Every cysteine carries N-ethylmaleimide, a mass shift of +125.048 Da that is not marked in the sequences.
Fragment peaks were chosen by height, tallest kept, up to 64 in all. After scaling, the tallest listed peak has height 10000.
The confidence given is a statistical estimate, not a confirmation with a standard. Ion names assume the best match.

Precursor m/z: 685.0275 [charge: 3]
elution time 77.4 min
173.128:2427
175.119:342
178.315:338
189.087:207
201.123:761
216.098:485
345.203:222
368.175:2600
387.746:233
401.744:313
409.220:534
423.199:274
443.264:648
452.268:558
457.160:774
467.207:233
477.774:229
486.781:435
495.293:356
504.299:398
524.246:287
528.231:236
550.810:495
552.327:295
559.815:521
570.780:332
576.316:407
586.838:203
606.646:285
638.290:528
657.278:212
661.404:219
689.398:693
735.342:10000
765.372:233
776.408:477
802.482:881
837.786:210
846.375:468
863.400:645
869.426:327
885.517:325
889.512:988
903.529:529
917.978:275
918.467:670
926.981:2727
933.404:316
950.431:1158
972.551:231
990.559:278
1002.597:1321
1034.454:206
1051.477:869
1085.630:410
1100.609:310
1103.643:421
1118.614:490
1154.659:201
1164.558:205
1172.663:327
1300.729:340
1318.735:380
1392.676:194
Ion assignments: a2 (173.13), y1 (175.12), internal-TS (189.09), b2 (201.12), internal-SQ (216.10), y6++ (368.18), y3 (409.22), y7-H2O++ (423.20), y8-NH3++ (467.21), y4 (524.25), b10++ (552.33), internal-PLLHD (576.32), b11-H2O++ (586.84), y5 (638.29), b6 (661.40), internal-PLLHDI (689.40), y6 (735.34), y13++ (765.37), y7-NH3 (846.38), y7 (863.40), b8 (889.51), y16-H2O++ (917.98), y16-NH3++ (918.47), y16++ (926.98), y8-NH3 (933.40), y8 (950.43), b9 (1002.60), y9-NH3 (1034.45), y9 (1051.48), b10-H2O (1085.63), b10 (1103.64), y10 (1164.56), b11-H2O (1172.66), b12-H2O (1300.73), b12 (1318.74), y12 (1392.68)
Best hit: SLPLLHDILTSQPNDAYR, probability 99%
Modified residues: none
Error: -1.6 ppm
Explained intensity: 75%
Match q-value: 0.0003
Measured neutral mass: 2052.061 Da

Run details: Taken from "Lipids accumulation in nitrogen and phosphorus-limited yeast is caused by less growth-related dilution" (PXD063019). The study covers Yarrowia lipolytica and Rhodotorula toruloides. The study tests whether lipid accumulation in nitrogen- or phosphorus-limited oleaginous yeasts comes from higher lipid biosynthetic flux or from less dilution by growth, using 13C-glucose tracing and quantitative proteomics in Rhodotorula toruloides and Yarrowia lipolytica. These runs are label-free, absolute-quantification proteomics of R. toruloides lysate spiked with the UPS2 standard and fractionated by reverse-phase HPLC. Experimental condition: strain: IFO0880; material: cells; method: label-free data-dependent acquisition, Orbitrap Fusion Lumos. Proteolysis was carried out with trypsin. Fragmentation type: HCD.